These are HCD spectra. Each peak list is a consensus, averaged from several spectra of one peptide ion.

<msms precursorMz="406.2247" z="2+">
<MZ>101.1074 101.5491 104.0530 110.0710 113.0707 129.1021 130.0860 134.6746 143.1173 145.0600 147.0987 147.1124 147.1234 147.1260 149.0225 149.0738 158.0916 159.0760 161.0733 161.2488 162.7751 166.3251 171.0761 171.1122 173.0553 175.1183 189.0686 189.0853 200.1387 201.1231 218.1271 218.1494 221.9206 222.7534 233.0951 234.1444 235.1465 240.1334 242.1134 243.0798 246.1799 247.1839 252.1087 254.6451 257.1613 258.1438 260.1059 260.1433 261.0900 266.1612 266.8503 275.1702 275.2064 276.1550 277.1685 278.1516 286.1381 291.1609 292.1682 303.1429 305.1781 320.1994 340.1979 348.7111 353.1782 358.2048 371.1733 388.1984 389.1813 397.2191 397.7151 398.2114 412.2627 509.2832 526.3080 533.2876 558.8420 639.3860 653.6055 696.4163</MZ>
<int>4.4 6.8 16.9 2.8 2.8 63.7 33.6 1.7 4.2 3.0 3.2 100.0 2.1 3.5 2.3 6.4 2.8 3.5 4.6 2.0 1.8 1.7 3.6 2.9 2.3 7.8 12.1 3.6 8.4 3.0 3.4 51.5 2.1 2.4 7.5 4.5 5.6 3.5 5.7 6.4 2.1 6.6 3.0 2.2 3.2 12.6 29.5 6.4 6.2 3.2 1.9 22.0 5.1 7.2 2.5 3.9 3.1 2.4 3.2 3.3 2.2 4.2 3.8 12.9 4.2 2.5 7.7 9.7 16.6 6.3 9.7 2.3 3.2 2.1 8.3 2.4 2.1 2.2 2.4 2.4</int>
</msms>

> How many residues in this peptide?
Peptide length = 7 residues.

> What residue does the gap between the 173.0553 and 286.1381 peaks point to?
The interval measures 113.0828 and matches leucine or isoleucine (L/I), residue mass 113.0841.

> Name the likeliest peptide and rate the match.
DGLNHKK
Posterior probability: 0.99

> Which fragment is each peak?
101.11	imm K
110.07	imm H
129.10	y1-18
130.09	y1-17
145.06	a2
147.11	y1
173.06	b2
258.14	a3
275.21	y2
286.14	b3
320.20	y5^2
340.20	y6-17^2
348.71	y6^2
397.22	parent-18^2
397.72	parent-17^2
398.21	parent-17^2 isotope
412.26	y3
509.28	y4-17
526.31	y4
639.39	y5
696.42	y6

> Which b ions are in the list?
b2 and b3.

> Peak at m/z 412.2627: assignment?
m/z 412.2627 is due to y3, that is, the last 3 residues (HKK), charge 1+.